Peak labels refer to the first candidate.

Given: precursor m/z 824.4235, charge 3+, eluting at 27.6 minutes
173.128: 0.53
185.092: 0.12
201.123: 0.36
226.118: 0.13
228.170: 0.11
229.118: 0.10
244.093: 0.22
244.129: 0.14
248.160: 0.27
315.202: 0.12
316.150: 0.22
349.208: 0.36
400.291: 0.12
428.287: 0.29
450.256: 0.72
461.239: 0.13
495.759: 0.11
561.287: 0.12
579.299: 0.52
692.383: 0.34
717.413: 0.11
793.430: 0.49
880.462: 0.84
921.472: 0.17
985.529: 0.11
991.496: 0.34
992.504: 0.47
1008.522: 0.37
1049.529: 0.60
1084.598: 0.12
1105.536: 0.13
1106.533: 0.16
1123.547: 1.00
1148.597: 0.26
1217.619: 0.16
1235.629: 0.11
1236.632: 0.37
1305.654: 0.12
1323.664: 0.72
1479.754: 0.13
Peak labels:
248.160,y2
349.208,y3
450.256,y4
579.299,y5
692.383,y6
793.430,y7
880.462,y8
1008.522,y9
1123.547,y10
1236.632,y11
1323.664,y12
1479.754,y14
228.170,b2
315.202,b3
428.287,b4
717.413,b7
921.472,b9
461.239,b9^2+
992.504,b10
1049.529,b11
1148.597,b12
1235.629,b13
561.287,y5-H2O
991.496,y9-NH3
495.759,y9-H2O^2+
1105.536,y10-H2O
1305.654,y12-H2O
985.529,b11-CH4SO
1084.598,b12-CH4SO
1217.619,b13-H2O
400.291,a4
173.128,internal SI-CO
201.123,internal SI
226.118,internal GVS-H2O
229.118,internal LD
244.093,internal DQ
244.129,internal GVS
316.150,internal SLD
1106.533,y10-H2O iso1
Ranked matches:
* KVSISTTM[+15.9949]GAGVSLDQSTLETTTK, 99%
Modified residues: oxidation on M8 | Elemental formula: C102H179N27O41S | Calculated monoisotopic mass: 2470.2472 Da | Share of listed intensity explained: 99% | Cleavages seen: 18 of 23 | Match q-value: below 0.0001 | From protein: Large ribosomal subunit protein uL1 (rplA, B6ENR6) | Residues: 211-234 | Observed mass: 2470.249 Da

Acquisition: Species of origin: Aliivibrio salmonicida LFI1238. Cleavage enzyme: trypsin. The instrument in this experiment was Q Exactive; ions were fragmented by HCD.